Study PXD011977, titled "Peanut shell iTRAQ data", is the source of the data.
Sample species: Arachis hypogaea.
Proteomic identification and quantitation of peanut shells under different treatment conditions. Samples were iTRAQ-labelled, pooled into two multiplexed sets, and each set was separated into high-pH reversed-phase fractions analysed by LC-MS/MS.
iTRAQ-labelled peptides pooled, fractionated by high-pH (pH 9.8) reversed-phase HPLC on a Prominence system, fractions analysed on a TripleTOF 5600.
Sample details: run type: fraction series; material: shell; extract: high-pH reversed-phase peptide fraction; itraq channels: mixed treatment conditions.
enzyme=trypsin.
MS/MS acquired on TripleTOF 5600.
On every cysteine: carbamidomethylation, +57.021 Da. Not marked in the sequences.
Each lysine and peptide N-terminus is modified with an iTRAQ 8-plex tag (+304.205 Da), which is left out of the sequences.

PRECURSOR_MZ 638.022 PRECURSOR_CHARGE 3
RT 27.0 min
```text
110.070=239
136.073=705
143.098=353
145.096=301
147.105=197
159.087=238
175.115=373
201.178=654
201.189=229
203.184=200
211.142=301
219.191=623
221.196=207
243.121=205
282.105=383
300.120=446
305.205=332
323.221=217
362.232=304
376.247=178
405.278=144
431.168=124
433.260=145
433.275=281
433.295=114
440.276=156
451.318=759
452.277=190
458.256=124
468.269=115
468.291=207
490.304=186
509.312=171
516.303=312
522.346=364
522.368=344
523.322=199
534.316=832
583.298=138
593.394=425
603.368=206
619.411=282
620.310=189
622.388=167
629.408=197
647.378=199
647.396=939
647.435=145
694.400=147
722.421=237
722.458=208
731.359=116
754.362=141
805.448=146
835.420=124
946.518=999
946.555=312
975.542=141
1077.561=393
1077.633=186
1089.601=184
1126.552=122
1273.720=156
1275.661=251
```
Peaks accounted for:
- y1, 451.318
- y2, 522.346
- y3, 593.394
- y4, 722.421
- b1, 362.232
- b2, 433.275
- b3, 534.316
- b4, 647.396
- b7, 946.518
- b8, 1077.561
- b3-H2O, 516.303
- a2, 405.278
- a4, 619.411
- internal-PSD-H2O, 282.105
- internal-PSD, 300.120
Proposed sequence: GATLPSDMLEAAK - confident, 99%
Elemental formula: C69[13C]14H142N20[15N]2O26S; Calculated mass: 1911.0597 Da; Bonds covered: 10 of 12; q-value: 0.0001; Observed mass: 1911.044 Da; Order not fixed by the main ion series: P5-D7